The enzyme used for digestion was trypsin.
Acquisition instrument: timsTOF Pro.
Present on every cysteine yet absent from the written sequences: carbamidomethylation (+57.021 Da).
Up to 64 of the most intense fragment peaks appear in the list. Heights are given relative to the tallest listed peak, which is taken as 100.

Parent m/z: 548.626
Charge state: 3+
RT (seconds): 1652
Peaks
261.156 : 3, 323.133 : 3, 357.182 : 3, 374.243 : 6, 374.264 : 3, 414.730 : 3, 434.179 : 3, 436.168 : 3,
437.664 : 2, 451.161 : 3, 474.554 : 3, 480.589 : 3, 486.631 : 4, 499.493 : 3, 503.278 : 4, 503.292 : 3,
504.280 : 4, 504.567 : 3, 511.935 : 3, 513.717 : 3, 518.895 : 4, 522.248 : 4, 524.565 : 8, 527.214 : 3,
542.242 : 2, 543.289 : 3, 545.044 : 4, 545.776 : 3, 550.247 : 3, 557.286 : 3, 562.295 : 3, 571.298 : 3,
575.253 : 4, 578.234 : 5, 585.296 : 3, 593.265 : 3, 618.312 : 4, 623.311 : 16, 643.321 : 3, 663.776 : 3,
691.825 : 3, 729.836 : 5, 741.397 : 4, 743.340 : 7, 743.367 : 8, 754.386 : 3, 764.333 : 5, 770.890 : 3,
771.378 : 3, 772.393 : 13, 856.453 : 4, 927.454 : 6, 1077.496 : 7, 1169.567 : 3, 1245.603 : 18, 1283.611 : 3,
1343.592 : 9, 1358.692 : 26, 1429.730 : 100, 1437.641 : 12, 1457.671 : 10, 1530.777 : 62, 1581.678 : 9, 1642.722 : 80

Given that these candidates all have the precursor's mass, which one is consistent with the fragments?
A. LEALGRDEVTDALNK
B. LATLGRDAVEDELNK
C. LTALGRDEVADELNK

The answer is C, LTALGRDEVADELNK. Per candidate, the matched b and y ions number 3 for A, 9 for B and 11 for C.

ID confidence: almost certain, 99%
Marked peaks: 1429.730 y13, 1530.777 y14, 1358.692 y12, 1245.603 y11, 623.311 y11 2+, 374.243 y3, 618.312 y5, 856.453 b8, 503.278 y4, 261.156 y2, 571.298 b11 2+, 562.295 b11-H2O 2+, 771.378 y7-NH3